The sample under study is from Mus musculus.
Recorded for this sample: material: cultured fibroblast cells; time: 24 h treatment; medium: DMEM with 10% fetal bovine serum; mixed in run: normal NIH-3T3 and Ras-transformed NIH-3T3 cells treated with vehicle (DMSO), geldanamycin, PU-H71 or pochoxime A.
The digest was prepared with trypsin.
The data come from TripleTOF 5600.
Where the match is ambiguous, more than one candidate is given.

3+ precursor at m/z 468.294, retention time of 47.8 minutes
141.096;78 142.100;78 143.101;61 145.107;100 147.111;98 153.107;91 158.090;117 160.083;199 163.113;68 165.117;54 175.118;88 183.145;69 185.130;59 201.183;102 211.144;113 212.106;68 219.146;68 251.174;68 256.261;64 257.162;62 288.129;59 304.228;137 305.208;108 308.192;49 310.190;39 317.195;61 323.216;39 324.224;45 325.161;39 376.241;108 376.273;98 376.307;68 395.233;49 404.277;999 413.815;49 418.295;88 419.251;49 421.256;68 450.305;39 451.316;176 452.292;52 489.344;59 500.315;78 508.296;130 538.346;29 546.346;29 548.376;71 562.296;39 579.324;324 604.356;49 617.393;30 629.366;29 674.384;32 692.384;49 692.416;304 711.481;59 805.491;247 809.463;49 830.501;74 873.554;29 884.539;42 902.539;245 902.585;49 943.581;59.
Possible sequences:
1. [+304.2054]-VPPLIASFVR	99%
Mods: an iTRAQ 8-plex tag on the N-terminus
Monoisotopic mass: 1401.8651 Da
Intensity explained: 47%
Backbone bonds with an ion: 8 of 9
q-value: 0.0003
Species: Mus musculus
Ions assigned: 404.28 [b1] | 579.32 [y5] | 692.42 [y6] | 805.49 [y7] | 902.54 [y8] | 508.30 [y4] | 158.09 [y1-NH3] | 211.14 [internal PL] | 175.12 [y1] | 421.26 [y3] | 257.16 [y2-NH3] | 185.13 [internal IA] | 711.48 [b4] | 884.54 [y8-H2O] | 562.30 [y5-NH3] | 629.37 [internal PLIASF]